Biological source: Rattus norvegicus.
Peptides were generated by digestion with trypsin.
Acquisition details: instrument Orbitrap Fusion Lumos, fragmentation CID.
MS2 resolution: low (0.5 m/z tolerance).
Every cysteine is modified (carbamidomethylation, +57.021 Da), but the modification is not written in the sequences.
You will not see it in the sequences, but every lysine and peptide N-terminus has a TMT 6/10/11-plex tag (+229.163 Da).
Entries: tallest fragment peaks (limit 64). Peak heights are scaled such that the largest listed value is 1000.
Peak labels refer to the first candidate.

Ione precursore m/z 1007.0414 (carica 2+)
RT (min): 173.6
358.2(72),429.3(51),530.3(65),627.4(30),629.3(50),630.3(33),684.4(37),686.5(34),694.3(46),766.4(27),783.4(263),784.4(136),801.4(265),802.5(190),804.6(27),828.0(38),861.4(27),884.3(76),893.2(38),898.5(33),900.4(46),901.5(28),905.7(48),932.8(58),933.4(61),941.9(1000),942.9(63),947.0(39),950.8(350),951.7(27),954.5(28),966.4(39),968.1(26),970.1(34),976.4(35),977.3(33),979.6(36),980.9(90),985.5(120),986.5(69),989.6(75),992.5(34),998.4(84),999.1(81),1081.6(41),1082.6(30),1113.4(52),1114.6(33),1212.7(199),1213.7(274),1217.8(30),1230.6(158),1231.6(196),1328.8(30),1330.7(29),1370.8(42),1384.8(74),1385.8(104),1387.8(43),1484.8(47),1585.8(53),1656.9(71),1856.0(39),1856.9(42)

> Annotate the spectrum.
- y6, 627.4
- y8, 898.5
- y10, 1113.4
- y11, 1212.7
- y13, 1384.8
- b1, 358.2
- b2, 429.3
- b4, 629.3
- b5, 686.5
- b6, 801.4
- b7, 900.4
- b10, 1230.6
- b16^2+, 941.9
- y7-NH3, 766.4
- b10-NH3, 1213.7
- y7 or b6-H2O, 783.4
- b7 iso1, 901.5
- y10 iso1, 1114.6

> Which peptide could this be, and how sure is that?
QATVGDVNTDRPGLLDL - near certain, 99%